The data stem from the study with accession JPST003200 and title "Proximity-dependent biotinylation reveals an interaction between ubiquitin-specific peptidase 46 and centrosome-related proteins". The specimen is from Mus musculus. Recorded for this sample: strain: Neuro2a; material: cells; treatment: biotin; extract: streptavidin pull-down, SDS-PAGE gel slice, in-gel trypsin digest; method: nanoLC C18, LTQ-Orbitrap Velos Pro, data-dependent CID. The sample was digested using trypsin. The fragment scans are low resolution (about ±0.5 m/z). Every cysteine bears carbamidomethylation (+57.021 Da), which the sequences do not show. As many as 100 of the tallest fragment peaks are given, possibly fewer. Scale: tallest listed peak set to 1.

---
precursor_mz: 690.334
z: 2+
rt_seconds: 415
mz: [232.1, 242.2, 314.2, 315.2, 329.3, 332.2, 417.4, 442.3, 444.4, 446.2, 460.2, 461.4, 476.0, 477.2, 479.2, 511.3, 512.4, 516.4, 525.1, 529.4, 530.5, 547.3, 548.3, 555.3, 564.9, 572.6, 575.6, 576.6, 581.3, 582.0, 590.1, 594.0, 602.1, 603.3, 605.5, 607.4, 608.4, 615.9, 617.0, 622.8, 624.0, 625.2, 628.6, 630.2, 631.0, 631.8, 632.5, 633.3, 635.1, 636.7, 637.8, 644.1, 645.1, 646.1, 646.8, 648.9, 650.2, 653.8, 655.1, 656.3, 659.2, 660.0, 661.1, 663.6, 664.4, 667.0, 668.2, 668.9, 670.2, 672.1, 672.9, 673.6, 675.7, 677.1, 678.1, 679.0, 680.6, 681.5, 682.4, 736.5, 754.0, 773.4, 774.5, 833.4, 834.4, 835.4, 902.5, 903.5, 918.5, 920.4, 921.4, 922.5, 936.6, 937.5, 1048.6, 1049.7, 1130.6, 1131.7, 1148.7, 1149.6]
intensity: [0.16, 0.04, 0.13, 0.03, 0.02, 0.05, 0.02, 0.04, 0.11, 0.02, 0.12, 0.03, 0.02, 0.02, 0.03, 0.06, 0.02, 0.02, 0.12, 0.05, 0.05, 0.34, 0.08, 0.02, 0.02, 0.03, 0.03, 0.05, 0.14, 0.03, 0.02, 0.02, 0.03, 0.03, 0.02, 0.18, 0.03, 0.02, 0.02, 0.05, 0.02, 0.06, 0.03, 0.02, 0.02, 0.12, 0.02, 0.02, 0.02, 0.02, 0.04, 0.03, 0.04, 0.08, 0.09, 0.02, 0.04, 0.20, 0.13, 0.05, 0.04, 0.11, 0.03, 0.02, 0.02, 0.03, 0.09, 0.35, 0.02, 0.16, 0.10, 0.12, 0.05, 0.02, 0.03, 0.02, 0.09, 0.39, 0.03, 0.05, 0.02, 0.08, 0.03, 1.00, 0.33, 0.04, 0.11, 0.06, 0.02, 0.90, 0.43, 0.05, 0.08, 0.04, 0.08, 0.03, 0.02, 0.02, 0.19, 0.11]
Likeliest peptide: MSLKSPEYPDGR (prob. 99%)
Modifications: none
Molecular formula: C59H94N16O20S
Monoisotopic mass: 1378.6551 Da
Intensity explained: 63%
Protein match: Acetyl-CoA carboxylase 1 (Acaca, Q5SWU9)
Protein's organism: Mus musculus
Observed mass: 1378.653 Da
Residues whose order the peaks leave open: M1-S2, P9-D10, G11-R12
Peak annotations:
232.1: y2
314.2: b3-H2O
329.3: y3-H2O
332.2: b3
442.3: b4-H2O
444.4: y4
460.2: b4
461.4: b4 13C
525.1: y9²⁺
529.4: b5-H2O
530.5: b5-NH3
547.3: b5
548.3: b5 13C
581.3: y10²⁺
607.4: y5
608.4: y5 13C
681.5: parent-H2O²⁺
736.5: y6
773.4: b7
774.5: b7 13C
833.4: y7
834.4: y7 13C
902.5: y8-H2O
918.5: b8-H2O
920.4: y8
921.4: y8 13C
936.6: b8
937.5: b8 13C
1048.6: y9
1049.7: y9 13C
1130.6: b10-H2O
1148.7: b10
1149.6: b10 13C